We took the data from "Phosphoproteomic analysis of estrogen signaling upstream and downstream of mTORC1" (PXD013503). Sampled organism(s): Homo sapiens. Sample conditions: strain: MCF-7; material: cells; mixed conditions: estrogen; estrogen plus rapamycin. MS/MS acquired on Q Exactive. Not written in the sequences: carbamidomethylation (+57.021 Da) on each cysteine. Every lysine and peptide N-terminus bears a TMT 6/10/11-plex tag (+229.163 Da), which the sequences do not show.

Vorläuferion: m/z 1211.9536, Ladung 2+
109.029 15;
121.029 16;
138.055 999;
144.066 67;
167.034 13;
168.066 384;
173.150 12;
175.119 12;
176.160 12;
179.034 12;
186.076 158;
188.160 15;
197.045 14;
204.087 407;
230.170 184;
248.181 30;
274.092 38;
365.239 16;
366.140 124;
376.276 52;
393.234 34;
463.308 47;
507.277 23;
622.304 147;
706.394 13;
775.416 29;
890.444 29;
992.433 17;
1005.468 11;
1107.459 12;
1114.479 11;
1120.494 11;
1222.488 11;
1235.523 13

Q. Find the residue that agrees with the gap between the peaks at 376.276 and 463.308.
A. The gap is 87.032, which matches serine (S), residue mass 87.032.

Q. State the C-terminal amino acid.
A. Lysine [K].

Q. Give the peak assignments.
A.
| m/z | ion |
|---|---|
| 376.276 | y1 +K |
| 463.308 | y2 +S |
| 706.394 | y4 +NE |
| 393.234 | b1 +Y |
| 507.277 | b2 +N |
| 622.304 | b3 +D |
| 775.416 | y5-H3PO4 |
| 890.444 | y6-H3PO4 |
| 1005.468 | y7-H3PO4 |
| 1120.494 | y8-H3PO4 |
| 1235.523 | y9-H3PO4 |
| 992.433 | b6-H3PO4 |
| 1107.459 | b7-H3PO4 |
| 1222.488 | b8-H3PO4 |
| 365.239 | a1 |
| 230.170 | intact tag |

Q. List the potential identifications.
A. YNDWS(ph)DDDDDS(ph)NESK, 0.99

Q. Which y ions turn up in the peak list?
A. y1, y2 and y4.

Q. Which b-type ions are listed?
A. b1, b2 and b3.